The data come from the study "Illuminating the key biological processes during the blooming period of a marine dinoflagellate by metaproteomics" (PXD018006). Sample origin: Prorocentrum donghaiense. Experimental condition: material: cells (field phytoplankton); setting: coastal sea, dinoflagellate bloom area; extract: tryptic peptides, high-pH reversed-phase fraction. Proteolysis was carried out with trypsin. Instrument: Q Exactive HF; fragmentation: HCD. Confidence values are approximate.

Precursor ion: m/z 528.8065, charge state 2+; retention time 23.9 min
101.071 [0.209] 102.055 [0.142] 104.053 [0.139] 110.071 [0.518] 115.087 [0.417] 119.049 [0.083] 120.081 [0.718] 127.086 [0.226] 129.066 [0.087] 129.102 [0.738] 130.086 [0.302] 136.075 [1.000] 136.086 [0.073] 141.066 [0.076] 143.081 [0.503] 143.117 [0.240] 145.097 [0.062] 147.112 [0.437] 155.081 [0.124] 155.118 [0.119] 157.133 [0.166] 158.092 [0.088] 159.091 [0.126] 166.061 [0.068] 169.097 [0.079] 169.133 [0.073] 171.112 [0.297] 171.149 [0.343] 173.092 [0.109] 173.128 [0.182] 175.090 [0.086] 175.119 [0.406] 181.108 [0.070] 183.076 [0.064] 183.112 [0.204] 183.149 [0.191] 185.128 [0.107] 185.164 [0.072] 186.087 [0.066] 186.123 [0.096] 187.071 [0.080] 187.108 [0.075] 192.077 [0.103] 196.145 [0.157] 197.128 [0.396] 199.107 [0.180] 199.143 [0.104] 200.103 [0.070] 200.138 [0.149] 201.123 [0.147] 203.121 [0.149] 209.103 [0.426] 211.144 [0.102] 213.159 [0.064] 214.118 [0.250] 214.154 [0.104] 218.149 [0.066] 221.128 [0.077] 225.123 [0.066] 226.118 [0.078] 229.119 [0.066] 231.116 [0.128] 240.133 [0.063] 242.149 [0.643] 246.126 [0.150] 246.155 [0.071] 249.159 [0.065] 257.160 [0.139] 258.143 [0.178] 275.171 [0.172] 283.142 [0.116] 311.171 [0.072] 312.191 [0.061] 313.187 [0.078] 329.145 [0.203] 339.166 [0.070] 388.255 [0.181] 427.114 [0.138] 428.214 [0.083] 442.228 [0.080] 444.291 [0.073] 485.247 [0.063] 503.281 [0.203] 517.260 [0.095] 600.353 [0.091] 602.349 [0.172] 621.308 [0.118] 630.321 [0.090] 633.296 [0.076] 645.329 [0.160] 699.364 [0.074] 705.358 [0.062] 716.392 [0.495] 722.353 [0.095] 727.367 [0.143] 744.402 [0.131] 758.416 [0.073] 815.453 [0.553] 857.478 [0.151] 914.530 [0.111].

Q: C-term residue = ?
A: Lysine (K)

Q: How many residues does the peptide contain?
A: 10 amino acid residues.

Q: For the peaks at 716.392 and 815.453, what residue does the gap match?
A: The match is valine (V): gap 99.061, residue mass 99.068.

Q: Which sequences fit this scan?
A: AAVVNVDIQK
Confidence: 0.99

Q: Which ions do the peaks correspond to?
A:
129.102: y1-H2O
242.149: b3
815.453: y7
143.081: b2
716.392: y6
147.112: y1
115.087: a2
130.086: y1-NH3
101.071: immonium Q
503.281: y4
329.145: int NVD
388.255: y3
258.143: y2-NH3
275.171: y2
602.349: y5
257.160: y2-H2O
914.530: y8
214.154: a3
428.214: int VNVD
442.228: int NVDI
313.187: int VVN
699.364: y6-NH3

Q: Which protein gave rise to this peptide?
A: Isochorismatase-like domain-containing protein (PCOR1329_LOCUS15658, A0ABN9QXW2, Prorocentrum cordatum), residues 82 to 91.

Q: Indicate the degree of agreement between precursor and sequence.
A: The calculated value is m/z 528.8060, and the resulting error is +0.9 ppm.

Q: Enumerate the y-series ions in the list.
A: y1, y2, y3, y4, y5, y6, y7 and y8.

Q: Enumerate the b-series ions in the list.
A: b2 and b3.